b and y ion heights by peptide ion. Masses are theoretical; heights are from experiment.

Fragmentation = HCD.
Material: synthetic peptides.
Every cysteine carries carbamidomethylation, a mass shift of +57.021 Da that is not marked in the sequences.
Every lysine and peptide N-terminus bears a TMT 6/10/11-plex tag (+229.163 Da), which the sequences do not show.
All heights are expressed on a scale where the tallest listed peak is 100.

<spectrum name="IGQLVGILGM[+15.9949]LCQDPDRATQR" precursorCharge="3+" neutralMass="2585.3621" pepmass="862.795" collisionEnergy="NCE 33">
<ions>
<ion mz="175.1190" intensity="6" label="y1"/>
<ion mz="316.1854" intensity="25" label="y5^2+"/>
<ion mz="343.2543" intensity="6" label="b1"/>
<ion mz="422.2252" intensity="100" label="y7^2+"/>
<ion mz="475.2623" intensity="2" label="y4"/>
<ion mz="528.3343" intensity="4" label="b3"/>
<ion mz="641.4184" intensity="4" label="b4"/>
<ion mz="740.4868" intensity="4" label="b5"/>
<ion mz="797.5082" intensity="4" label="b6"/>
<ion mz="843.4431" intensity="4" label="y7"/>
<ion mz="910.5923" intensity="6" label="b7"/>
<ion mz="923.9485" intensity="2" label="y16^2+"/>
<ion mz="1023.6764" intensity="4" label="b8"/>
<ion mz="1122.5648" intensity="2" label="y20^2+"/>
<ion mz="1206.6324" intensity="2" label="b20^2+"/>
<ion mz="1743.9335" intensity="2" label="b14"/>
</ions>
</spectrum>

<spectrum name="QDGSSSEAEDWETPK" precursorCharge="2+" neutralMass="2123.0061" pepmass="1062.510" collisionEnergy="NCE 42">
<ions>
<ion mz="358.2288" intensity="34" label="b1"/>
<ion mz="376.2757" intensity="38" label="y1"/>
<ion mz="473.2557" intensity="59" label="b2"/>
<ion mz="473.3285" intensity="100" label="y2"/>
<ion mz="530.2772" intensity="11" label="b3"/>
<ion mz="574.3762" intensity="14" label="y3"/>
<ion mz="617.3092" intensity="13" label="b4"/>
<ion mz="703.4188" intensity="4" label="y4"/>
<ion mz="704.3412" intensity="8" label="b5"/>
<ion mz="791.3733" intensity="7" label="b6"/>
<ion mz="889.4981" intensity="5" label="y5"/>
<ion mz="920.4159" intensity="15" label="b7"/>
<ion mz="991.4530" intensity="6" label="b8"/>
<ion mz="1004.5250" intensity="1" label="y6"/>
<ion mz="1120.4956" intensity="5" label="b9"/>
<ion mz="1235.5225" intensity="16" label="b10"/>
<ion mz="1421.6018" intensity="1" label="b11"/>
<ion mz="1550.6444" intensity="1" label="b12"/>
</ions>
</spectrum>

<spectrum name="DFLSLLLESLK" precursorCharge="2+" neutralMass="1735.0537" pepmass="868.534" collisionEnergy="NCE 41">
<ions>
<ion mz="345.1971" intensity="100" label="b1"/>
<ion mz="376.2757" intensity="71" label="y1"/>
<ion mz="489.3598" intensity="23" label="y2"/>
<ion mz="492.2656" intensity="71" label="b2"/>
<ion mz="576.3918" intensity="36" label="y3"/>
<ion mz="605.3496" intensity="50" label="b3"/>
<ion mz="692.3817" intensity="82" label="b4"/>
<ion mz="705.4344" intensity="24" label="y4"/>
<ion mz="805.4657" intensity="53" label="b5"/>
<ion mz="818.5185" intensity="24" label="y5"/>
<ion mz="918.5498" intensity="39" label="b6"/>
<ion mz="931.6025" intensity="13" label="y6"/>
<ion mz="1031.6338" intensity="13" label="b7"/>
<ion mz="1044.6866" intensity="5" label="y7"/>
<ion mz="1131.7186" intensity="9" label="y8"/>
<ion mz="1160.6764" intensity="7" label="b8"/>
<ion mz="1244.8027" intensity="2" label="y9"/>
<ion mz="1247.7085" intensity="3" label="b9"/>
<ion mz="1391.8711" intensity="2" label="y10"/>
</ions>
</spectrum>

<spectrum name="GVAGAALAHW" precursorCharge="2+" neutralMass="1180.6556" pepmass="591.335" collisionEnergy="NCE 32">
<ions>
<ion mz="205.0972" intensity="4" label="y1"/>
<ion mz="287.1917" intensity="2" label="b1"/>
<ion mz="342.1561" intensity="72" label="y2"/>
<ion mz="386.2601" intensity="6" label="b2"/>
<ion mz="413.1932" intensity="12" label="y3"/>
<ion mz="457.2972" intensity="4" label="b3"/>
<ion mz="489.2901" intensity="43" label="b9^2+"/>
<ion mz="514.3187" intensity="4" label="b4"/>
<ion mz="526.2772" intensity="3" label="y4"/>
<ion mz="585.3558" intensity="19" label="b5"/>
<ion mz="597.3143" intensity="2" label="y5"/>
<ion mz="656.3929" intensity="59" label="b6"/>
<ion mz="769.4769" intensity="49" label="b7"/>
<ion mz="840.5141" intensity="100" label="b8"/>
<ion mz="977.5730" intensity="1" label="b9"/>
</ions>
</spectrum>